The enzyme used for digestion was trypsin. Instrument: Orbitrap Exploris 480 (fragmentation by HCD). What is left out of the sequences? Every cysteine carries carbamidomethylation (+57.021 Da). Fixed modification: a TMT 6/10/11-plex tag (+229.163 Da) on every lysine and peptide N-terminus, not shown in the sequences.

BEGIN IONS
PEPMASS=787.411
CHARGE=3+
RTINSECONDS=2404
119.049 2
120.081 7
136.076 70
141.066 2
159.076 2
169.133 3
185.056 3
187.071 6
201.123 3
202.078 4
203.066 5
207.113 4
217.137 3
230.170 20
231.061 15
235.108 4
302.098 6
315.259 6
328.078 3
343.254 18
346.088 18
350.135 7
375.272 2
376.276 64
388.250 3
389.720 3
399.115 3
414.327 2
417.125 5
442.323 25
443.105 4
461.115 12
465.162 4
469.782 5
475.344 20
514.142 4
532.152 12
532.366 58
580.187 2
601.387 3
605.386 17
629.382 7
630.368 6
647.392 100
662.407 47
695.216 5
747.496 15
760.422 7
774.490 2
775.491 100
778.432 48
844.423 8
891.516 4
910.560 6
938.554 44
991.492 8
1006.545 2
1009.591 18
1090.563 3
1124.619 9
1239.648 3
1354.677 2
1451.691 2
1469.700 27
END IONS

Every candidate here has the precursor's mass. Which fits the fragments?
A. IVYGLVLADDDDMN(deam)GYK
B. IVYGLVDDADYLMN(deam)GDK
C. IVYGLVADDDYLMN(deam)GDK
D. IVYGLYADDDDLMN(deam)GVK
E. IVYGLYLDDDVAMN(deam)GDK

Candidate D: IVYGLYADDDDLMN(deam)GVK. The b and y ions that match come to 6 for A, 6 for B, 6 for C, 19 for D and 7 for E.

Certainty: 99%
Assignments: y1 376.276, y2 475.344, y3 532.366, y4 647.392, y5 778.432, y5++ 389.720, y6 891.516, y7 1006.545, b1 343.254, b2 442.323, b3 605.386, b4 662.407, b5 775.491, b6 938.554, b7 1009.591, b8 1124.619, b9 1239.648, b10 1354.677, b11 1469.700, y4-H2O 629.382, y4-NH3 630.368, b11-H2O 1451.691, a1 315.259, a2 414.327, a5 747.496, a6 910.560, int. AD-CO 159.076, int. AD 187.071, int. DD-CO 203.066, int. YA-CO 207.113, int. DD 231.061, int. YA 235.108, int. ADD 302.098, int. DDD 346.088, int. YAD 350.135, int. ADDD 417.125, int. DDDD 461.115, int. YADD 465.162, imm(Y) 136.076, intact tag 230.170